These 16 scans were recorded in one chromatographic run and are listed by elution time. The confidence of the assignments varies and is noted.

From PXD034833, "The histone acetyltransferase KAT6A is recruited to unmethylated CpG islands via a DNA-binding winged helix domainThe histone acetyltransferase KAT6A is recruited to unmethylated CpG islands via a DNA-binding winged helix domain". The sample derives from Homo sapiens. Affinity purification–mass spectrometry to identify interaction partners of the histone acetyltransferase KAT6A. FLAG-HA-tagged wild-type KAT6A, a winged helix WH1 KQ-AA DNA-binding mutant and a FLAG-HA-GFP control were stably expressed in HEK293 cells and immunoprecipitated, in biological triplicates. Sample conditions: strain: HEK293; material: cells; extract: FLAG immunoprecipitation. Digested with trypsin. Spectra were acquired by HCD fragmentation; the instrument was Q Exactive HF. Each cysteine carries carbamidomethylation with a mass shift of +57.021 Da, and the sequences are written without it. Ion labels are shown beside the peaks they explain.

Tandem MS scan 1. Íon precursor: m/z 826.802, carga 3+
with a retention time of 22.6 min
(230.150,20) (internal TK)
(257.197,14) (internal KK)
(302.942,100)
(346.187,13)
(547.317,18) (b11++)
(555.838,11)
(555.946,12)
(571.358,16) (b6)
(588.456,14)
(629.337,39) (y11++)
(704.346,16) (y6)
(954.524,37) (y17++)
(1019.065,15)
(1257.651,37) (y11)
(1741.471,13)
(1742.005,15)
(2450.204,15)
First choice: AAATKKPAPEKKPAEKKPTTEEK
Probability correct: 0.60

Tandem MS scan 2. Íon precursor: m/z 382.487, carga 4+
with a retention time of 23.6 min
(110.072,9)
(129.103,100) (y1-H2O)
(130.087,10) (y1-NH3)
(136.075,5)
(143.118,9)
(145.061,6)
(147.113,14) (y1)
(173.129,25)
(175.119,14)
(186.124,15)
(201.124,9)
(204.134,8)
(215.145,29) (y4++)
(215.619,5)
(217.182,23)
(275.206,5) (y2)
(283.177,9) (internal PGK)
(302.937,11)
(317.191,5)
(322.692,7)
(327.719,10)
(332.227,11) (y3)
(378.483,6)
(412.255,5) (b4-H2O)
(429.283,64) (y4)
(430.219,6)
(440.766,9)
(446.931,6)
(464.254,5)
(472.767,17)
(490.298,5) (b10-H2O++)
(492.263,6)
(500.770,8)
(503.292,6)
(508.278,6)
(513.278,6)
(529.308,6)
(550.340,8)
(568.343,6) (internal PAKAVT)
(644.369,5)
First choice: KTVTPAKAVTTPGKK
Probability correct: 0.90
Formula: C68H123N19O20
Cleavages seen: 4 of 14
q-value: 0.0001
Protein's organism: Homo sapiens

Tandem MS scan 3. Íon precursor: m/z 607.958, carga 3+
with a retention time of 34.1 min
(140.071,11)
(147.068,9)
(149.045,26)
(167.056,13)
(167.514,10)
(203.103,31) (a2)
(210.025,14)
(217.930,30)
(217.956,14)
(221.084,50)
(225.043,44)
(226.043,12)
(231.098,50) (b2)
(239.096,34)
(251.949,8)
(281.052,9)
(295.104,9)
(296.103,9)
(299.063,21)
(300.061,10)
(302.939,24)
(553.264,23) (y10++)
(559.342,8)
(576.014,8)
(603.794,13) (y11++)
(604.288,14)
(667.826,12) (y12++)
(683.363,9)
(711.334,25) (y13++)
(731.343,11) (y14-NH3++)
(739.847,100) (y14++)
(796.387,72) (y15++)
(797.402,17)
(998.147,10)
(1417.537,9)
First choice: TELGSQTPESSRSEASR
Probability correct: 0.90
Formula: C71H120N24O32
Cleavages seen: 6 of 16
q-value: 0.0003
Protein's organism: Homo sapiens

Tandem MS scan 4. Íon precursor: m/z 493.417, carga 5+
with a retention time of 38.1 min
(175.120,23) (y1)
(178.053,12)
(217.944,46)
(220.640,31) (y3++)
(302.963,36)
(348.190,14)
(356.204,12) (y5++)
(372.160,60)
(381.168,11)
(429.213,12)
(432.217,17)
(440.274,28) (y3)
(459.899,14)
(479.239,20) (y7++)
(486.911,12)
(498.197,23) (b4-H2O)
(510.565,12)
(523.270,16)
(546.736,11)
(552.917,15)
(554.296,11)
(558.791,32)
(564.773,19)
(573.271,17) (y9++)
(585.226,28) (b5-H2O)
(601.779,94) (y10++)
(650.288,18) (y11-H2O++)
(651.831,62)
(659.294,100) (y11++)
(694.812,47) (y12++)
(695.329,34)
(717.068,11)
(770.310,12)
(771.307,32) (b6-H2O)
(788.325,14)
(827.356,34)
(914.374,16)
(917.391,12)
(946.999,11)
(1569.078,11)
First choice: EDDRSWQGTADGGMMDRDHKR
Probability correct: 0.90
Formula: C97H151N35O37S2
Cleavages seen: 8 of 20
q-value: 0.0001
Protein's organism: Homo sapiens

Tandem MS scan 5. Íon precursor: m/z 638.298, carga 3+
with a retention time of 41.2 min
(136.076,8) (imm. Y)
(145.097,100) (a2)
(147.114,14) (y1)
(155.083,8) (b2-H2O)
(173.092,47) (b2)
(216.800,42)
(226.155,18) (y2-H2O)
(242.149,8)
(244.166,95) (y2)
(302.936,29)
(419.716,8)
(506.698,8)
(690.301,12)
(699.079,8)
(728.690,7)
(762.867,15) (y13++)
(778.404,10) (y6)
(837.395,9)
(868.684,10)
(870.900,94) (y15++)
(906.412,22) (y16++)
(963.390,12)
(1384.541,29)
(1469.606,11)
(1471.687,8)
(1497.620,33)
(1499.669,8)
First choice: TASETRSEGSEYEEIPK
Probability correct: 0.90
Formula: C79H125N21O34
Cleavages seen: 6 of 16
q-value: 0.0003
Protein's organism: Homo sapiens

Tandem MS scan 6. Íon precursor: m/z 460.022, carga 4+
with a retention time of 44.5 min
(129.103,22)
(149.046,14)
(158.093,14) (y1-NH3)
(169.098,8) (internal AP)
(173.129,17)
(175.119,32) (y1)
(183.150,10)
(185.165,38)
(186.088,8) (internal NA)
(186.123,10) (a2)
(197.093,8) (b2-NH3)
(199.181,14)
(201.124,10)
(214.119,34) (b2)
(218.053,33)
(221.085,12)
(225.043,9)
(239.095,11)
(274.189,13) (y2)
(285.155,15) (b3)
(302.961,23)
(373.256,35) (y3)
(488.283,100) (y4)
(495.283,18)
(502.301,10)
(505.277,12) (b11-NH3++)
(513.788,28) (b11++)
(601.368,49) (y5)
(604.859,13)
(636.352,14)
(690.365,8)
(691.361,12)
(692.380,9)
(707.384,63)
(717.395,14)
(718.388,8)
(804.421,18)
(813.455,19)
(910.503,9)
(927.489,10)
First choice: VNAAKNKTGAAPIIDVVR
Probability correct: 0.90
Formula: C80H141N25O24
Cleavages seen: 8 of 17
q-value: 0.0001
Protein's organism: Homo sapiens

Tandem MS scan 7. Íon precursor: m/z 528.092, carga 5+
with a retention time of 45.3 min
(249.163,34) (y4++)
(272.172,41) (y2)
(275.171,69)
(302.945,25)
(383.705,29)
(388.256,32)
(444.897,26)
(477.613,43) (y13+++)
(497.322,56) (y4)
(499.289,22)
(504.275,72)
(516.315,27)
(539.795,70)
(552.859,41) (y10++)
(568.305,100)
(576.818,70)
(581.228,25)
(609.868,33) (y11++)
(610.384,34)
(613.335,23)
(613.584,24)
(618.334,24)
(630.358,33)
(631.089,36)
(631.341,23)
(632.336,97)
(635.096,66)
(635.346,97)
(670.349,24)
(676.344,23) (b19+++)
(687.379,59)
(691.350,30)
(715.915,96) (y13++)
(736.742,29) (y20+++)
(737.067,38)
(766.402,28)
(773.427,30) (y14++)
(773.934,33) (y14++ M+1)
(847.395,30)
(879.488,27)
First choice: VSNKGLNSYKDPDNPGRIALPKPR
Probability correct: 0.90
Formula: C115H190N36O35
Cleavages seen: 8 of 23
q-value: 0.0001
Protein's organism: Homo sapiens

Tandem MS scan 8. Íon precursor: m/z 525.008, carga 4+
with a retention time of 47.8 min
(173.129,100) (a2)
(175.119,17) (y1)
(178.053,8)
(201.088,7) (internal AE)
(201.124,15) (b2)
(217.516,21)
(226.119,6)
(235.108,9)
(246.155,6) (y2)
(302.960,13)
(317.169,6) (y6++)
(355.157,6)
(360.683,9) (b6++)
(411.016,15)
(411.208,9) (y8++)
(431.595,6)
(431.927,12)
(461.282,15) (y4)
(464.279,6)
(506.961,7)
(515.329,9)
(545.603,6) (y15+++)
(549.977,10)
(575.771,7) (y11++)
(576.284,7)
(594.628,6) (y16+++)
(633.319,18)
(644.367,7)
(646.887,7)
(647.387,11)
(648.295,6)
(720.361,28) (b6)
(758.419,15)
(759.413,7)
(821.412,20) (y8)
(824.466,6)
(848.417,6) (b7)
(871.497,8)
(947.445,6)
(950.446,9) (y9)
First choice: SLDFKEQVAEETSGDSKAR
Probability correct: 0.99
Formula: C87H141N25O35
Cleavages seen: 12 of 18
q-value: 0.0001
Protein's organism: Homo sapiens

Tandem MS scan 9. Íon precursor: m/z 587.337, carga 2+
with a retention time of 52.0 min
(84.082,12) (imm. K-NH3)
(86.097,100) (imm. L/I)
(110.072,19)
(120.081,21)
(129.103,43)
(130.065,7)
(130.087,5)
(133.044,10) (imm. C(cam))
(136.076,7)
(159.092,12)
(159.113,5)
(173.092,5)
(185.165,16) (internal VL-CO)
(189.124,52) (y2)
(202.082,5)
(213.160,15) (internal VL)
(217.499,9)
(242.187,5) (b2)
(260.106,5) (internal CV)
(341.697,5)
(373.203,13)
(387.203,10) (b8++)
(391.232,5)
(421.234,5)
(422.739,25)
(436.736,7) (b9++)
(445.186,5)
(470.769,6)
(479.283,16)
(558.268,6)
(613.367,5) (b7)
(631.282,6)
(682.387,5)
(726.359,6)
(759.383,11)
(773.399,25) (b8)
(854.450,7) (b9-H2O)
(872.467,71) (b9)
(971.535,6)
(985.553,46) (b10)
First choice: IKSVGGACVLVA
Probability correct: 0.90
Formula: C51H92N14O15S
Cleavages seen: 5 of 11
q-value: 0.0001
Protein's organism: Homo sapiens

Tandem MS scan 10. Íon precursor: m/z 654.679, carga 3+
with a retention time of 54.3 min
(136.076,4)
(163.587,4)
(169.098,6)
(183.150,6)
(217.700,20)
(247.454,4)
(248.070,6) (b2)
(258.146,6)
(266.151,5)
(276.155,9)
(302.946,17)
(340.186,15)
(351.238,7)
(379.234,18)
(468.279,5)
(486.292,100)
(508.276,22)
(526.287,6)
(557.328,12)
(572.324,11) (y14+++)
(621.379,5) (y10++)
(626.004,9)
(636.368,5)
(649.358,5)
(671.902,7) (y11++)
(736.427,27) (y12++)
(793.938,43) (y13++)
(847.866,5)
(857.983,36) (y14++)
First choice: SCKDETFLLQAPLQRR
Probability correct: 0.90
Formula: C84H140N26O26S
Cleavages seen: 5 of 15
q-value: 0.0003
Protein's organism: Homo sapiens

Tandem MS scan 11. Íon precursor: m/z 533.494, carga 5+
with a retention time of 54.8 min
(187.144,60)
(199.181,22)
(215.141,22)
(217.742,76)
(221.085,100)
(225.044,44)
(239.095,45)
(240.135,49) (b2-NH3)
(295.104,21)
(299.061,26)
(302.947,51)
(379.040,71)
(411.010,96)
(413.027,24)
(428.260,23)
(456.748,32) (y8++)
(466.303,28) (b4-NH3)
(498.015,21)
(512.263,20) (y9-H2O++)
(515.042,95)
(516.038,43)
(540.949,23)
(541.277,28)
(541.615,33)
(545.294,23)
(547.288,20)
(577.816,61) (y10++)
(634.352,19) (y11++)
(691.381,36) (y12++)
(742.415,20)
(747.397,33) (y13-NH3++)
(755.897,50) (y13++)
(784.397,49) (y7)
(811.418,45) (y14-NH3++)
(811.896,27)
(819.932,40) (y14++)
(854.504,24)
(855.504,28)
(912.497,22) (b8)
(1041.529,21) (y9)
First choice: QKLIAEQTLQENLIEKGSNLHEK
Probability correct: 0.90
Formula: C115H195N33O39
Cleavages seen: 9 of 22
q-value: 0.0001
Protein's organism: Homo sapiens

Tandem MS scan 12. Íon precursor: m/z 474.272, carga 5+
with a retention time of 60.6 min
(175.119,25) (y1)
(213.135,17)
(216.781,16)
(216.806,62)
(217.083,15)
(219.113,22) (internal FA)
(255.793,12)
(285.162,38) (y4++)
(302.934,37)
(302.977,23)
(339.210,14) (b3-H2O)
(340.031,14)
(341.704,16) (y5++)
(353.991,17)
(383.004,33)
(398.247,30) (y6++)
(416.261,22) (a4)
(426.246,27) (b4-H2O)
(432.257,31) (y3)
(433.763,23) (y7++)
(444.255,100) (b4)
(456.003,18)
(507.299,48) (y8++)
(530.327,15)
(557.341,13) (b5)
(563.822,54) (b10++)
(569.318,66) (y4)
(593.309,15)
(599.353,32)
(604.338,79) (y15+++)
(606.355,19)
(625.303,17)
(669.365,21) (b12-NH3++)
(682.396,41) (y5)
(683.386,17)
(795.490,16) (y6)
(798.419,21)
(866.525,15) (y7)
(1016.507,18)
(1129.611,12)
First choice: RVTSIADRLNVEFALIHKER
Probability correct: 0.99
Formula: C104H175N33O30
Cleavages seen: 10 of 19
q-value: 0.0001
Protein's organism: Homo sapiens

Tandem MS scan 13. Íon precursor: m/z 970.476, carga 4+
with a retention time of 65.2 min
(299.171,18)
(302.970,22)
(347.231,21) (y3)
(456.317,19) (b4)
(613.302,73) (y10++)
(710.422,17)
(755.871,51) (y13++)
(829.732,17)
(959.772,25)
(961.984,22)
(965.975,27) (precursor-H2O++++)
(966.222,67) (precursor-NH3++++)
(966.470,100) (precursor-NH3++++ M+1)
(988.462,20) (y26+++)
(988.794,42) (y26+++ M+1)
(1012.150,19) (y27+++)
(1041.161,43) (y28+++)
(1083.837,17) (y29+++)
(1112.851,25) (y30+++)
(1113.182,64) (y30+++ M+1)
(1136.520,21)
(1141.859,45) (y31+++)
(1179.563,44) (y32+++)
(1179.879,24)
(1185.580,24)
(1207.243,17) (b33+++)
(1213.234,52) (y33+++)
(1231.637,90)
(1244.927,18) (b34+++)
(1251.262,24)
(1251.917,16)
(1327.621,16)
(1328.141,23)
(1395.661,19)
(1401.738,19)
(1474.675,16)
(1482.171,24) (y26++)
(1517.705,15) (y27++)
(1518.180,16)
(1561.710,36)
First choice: KITLSSQSASSSSEEGYLERIDGLDFCRDSNVSLK
Probability correct: 0.90
Formula: C162H264N46O62S
Cleavages seen: 13 of 34
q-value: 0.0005
Protein's organism: Homo sapiens

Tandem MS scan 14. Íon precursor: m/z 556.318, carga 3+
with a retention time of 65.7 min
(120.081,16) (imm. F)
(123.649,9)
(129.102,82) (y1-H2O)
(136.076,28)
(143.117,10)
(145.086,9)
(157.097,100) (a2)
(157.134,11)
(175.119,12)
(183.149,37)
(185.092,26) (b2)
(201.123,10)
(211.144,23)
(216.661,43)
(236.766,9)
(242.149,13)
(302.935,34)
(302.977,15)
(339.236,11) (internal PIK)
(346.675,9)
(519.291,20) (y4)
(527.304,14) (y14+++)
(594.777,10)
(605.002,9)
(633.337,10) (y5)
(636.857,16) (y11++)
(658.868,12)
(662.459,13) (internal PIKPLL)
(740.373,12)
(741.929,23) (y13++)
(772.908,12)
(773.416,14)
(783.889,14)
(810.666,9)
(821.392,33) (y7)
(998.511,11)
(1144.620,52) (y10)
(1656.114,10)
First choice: SPPIKPLLGMNPFQK
Probability correct: 0.90
Formula: C78H127N19O19S
Cleavages seen: 7 of 14
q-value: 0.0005
Protein's organism: Homo sapiens

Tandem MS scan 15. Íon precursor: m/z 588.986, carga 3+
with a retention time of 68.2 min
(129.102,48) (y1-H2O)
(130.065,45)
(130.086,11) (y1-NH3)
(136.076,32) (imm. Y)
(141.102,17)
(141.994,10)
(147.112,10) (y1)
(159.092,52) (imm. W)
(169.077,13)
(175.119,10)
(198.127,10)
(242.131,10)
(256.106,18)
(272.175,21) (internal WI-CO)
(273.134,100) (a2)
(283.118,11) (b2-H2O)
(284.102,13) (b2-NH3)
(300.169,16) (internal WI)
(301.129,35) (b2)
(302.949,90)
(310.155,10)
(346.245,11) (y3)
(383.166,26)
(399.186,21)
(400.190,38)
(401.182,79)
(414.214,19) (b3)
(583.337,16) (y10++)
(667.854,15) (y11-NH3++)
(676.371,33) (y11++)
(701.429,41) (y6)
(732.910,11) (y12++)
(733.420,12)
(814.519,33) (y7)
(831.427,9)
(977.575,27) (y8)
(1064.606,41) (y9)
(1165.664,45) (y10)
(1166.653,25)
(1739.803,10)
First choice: NWIWTSYIINQAKK
Probability correct: 0.99
Formula: C84H125N21O21
Cleavages seen: 9 of 13
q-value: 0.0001
Protein's organism: Homo sapiens

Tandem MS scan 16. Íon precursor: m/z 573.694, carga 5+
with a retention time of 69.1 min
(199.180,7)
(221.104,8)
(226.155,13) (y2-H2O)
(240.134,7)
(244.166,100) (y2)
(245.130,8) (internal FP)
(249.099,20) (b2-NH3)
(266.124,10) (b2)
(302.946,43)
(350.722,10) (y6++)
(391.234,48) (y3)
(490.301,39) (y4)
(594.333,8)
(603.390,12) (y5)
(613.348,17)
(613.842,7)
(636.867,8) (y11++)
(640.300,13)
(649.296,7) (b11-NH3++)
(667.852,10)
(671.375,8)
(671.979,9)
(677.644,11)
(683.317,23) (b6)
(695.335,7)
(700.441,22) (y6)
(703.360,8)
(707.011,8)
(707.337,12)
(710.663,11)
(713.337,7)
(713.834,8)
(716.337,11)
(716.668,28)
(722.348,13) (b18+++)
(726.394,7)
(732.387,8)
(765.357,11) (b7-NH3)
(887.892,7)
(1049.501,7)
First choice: QHTTTNVFHFTFMSEKEVPLVFPK
Probability correct: 0.90
Formula: C134H198N32O36S
Cleavages seen: 8 of 23
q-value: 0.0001
Protein's organism: Homo sapiens